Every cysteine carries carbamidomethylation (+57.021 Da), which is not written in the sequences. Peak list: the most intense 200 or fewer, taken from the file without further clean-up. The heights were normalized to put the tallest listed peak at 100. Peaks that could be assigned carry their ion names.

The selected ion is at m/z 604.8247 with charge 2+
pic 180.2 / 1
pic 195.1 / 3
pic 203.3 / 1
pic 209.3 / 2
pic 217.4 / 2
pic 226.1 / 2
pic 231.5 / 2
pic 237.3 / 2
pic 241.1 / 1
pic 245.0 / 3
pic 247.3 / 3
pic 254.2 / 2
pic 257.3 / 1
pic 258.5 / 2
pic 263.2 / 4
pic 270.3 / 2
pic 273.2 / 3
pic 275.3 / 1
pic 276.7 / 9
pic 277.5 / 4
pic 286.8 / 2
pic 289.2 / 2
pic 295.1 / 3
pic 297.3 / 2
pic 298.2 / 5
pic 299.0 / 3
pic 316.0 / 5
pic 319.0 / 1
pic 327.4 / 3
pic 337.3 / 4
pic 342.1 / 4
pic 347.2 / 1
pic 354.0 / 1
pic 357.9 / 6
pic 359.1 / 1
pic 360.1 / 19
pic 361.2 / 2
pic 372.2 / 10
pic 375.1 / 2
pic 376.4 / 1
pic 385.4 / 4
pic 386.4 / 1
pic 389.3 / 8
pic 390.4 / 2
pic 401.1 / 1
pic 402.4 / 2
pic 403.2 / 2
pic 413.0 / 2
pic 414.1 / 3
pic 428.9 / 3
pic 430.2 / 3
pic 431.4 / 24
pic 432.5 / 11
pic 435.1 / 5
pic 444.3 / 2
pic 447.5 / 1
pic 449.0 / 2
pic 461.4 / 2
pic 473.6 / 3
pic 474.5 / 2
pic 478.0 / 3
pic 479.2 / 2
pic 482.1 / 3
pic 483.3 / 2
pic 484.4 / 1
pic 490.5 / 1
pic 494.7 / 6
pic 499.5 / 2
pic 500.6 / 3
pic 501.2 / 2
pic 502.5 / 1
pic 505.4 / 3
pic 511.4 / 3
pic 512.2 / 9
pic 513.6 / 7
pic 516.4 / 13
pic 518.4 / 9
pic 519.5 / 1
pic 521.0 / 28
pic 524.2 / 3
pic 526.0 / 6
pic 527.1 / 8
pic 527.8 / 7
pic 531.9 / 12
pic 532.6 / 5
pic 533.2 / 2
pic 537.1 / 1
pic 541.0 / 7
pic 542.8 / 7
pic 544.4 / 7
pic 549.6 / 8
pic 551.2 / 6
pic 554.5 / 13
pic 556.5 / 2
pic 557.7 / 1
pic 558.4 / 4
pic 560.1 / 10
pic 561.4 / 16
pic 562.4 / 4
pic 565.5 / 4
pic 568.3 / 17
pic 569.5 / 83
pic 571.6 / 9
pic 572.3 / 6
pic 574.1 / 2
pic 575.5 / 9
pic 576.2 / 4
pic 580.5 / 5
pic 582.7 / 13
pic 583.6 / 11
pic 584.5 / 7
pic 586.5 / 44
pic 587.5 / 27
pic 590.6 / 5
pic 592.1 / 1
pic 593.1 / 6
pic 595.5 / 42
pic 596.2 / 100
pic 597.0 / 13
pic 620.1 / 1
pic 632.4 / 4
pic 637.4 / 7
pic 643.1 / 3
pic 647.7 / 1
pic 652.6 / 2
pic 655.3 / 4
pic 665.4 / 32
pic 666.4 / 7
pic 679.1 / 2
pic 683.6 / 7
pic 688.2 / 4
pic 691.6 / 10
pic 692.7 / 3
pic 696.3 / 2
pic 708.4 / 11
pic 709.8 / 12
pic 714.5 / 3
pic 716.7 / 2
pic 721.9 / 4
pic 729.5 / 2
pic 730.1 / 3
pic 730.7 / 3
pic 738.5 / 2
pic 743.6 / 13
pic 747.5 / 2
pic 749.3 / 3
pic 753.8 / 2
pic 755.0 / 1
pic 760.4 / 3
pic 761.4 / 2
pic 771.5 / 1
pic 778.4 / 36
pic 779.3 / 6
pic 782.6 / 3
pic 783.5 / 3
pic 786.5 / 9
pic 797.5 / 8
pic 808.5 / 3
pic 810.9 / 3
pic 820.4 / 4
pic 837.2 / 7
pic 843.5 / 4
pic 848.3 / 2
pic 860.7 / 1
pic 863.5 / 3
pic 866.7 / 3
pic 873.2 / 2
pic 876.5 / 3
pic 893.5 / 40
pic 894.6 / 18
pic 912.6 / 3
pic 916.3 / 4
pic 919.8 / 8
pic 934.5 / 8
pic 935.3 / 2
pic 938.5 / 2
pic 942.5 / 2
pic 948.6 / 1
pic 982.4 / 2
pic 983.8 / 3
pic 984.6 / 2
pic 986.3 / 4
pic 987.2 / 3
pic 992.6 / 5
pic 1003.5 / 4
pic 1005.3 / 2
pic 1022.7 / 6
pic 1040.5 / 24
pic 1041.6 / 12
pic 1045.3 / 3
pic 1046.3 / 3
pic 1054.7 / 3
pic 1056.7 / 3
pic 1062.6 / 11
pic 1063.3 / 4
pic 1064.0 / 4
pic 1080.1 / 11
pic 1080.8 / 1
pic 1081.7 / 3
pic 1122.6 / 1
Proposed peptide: unidentified
Observed mass: 1207.635 Da

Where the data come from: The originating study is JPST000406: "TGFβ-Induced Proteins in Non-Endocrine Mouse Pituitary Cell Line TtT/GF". The sample is from Mus musculus. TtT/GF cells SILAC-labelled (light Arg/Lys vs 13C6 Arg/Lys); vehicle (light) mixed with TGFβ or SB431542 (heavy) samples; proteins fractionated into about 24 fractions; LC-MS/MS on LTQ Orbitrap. Conditions of this sample: strain: TtT/GF; material: cultured cells; silac mix: vehicle (light) and TGFβ (heavy); fraction: fraction 14. Digest: trypsin. Analysis was carried out on LTQ Orbitrap. Fragment m/z values are accurate only to about 0.5.